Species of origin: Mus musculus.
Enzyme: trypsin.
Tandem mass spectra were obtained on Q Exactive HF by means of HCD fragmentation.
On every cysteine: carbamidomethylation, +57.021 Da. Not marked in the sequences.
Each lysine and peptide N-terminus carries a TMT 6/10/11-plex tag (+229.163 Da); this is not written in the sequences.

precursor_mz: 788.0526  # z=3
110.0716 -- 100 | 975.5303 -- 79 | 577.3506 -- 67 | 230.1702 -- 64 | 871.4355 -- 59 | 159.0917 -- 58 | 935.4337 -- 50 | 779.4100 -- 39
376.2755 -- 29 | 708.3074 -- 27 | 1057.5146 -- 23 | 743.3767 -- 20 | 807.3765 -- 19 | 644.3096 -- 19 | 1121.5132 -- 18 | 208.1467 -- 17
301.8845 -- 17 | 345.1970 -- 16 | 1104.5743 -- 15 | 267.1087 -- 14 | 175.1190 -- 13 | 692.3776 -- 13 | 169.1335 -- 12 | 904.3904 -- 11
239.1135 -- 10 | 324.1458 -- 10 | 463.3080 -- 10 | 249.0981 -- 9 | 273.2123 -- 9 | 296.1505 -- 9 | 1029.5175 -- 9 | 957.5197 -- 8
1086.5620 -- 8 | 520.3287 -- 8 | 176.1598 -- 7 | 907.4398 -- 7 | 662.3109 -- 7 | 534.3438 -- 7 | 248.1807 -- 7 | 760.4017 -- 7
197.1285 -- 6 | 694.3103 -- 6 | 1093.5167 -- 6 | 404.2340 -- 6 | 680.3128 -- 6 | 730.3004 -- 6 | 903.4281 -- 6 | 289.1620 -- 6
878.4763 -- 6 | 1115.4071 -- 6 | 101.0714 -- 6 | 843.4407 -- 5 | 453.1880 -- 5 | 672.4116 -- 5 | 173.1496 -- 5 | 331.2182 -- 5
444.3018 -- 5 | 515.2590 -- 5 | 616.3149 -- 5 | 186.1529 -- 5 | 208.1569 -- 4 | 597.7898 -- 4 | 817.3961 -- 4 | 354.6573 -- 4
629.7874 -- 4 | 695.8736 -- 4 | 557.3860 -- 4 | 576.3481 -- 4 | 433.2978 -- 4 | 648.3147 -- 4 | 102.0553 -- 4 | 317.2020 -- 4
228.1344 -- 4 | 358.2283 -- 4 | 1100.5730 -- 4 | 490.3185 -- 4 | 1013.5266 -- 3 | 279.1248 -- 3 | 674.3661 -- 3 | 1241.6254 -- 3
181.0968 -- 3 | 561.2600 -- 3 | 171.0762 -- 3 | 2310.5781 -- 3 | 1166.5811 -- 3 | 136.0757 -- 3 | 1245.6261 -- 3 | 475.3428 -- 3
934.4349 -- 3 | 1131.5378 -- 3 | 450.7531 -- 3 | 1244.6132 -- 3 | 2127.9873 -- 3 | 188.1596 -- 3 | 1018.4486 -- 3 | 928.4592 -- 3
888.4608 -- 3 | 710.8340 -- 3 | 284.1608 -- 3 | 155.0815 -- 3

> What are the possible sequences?
  DSM[+15.9949]EVQWHEPVSDGGSK [99%]

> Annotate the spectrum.
Q immonium 101.0714
E immonium 102.0553
H immonium 110.0716
W immonium 159.0917
internal PV-CO 169.1335
internal PV 197.1285
internal VQ 228.1344
whole tag 230.1702
internal HE-CO 239.1135
internal HE-H2O 249.0981
internal HE 267.1087
internal PVS 284.1608
internal WH-CO 296.1505
a1 317.2020
internal WH 324.1458
b1 345.1970
y1 376.2755
a2 404.2340
internal WHE 453.1880
y2 463.3080
y3 520.3287
y4 577.3506
b8++ 629.7874
y15+++ 644.3096
y5-H2O 674.3661
a4 680.3128
y5 692.3776
b9++ 694.3103
b4 708.3074
b5-CH4SO 743.3767
y6 779.4100
b5 807.3765
b6-CH4SO 871.4355
y7 878.4763
a6 907.4398
b6 935.4337
y8-H2O 957.5197
y8 975.5303
b7-CH4SO 1057.5146
y9-H2O 1086.5620
a7 1093.5167
y9 1104.5743
b7 1121.5132
y10 1241.6254